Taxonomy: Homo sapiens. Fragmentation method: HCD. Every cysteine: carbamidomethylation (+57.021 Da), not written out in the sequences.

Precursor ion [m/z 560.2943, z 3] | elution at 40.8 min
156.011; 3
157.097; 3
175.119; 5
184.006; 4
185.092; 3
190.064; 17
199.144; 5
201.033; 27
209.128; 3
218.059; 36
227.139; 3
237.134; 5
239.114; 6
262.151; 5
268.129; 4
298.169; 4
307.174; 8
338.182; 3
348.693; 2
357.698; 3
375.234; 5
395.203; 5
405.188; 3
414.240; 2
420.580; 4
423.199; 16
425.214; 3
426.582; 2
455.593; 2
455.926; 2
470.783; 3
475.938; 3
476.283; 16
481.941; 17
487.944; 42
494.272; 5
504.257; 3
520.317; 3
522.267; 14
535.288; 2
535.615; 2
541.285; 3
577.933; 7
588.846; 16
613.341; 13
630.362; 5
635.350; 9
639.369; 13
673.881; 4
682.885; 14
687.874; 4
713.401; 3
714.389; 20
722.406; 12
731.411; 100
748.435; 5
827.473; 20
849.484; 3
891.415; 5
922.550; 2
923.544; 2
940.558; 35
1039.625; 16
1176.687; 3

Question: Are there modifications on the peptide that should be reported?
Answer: Negative.

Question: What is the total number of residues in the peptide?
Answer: Its length is 15 residues.

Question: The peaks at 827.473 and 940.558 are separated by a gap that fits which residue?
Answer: gap=113.085; residue=leucine or isoleucine (L/I); residue mass=113.084

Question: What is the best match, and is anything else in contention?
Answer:
1. GCPSTHVLLTHTISR [confident]

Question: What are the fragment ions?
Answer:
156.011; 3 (?)
157.097; 3 (int(PS-CO))
175.119; 5 (y1+)
184.006; 4 (?)
185.092; 3 (int(PS))
190.064; 17 (a2+)
199.144; 5 (?)
201.033; 27 (?)
209.128; 3 (?)
218.059; 36 (b2+)
227.139; 3 (?)
237.134; 5 (int(HV))
239.114; 6 (int(TH))
262.151; 5 (y2+)
268.129; 4 (?)
298.169; 4 (y5-H2O++)
307.174; 8 (y5++)
338.182; 3 (int(THV))
348.693; 2 (y6-H2O++)
357.698; 3 (y6++)
375.234; 5 (y3+)
395.203; 5 (?)
405.188; 3 (?)
414.240; 2 (y7++)
420.580; 4 (?)
423.199; 16 (int(PSTH))
425.214; 3 (int(STHV))
426.582; 2 (?)
455.593; 2 (y12+++)
455.926; 2 (y12+++ isotope)
470.783; 3 (y8++)
475.938; 3 (?)
476.283; 16 (y4+)
481.941; 17 (?)
487.944; 42 (y13+++)
494.272; 5 (?)
504.257; 3 (?)
520.317; 3 (y9++)
522.267; 14 (int(PSTHV))
535.288; 2 (?)
535.615; 2 (?)
541.285; 3 (y14+++)
577.933; 7 (?)
588.846; 16 (y10++)
613.341; 13 (y5+)
630.362; 5 (y11-H2O++)
635.350; 9 (int(PSTHVL))
639.369; 13 (y11++)
673.881; 4 (y12-H2O++)
682.885; 14 (y12++)
687.874; 4 (?)
713.401; 3 (?)
714.389; 20 (y6+)
722.406; 12 (y13-H2O++)
731.411; 100 (y13++)
748.435; 5 (?)
827.473; 20 (y7+)
849.484; 3 (?)
891.415; 5 (?)
922.550; 2 (y8-H2O+)
923.544; 2 (?)
940.558; 35 (y8+)
1039.625; 16 (y9+)
1176.687; 3 (y10+)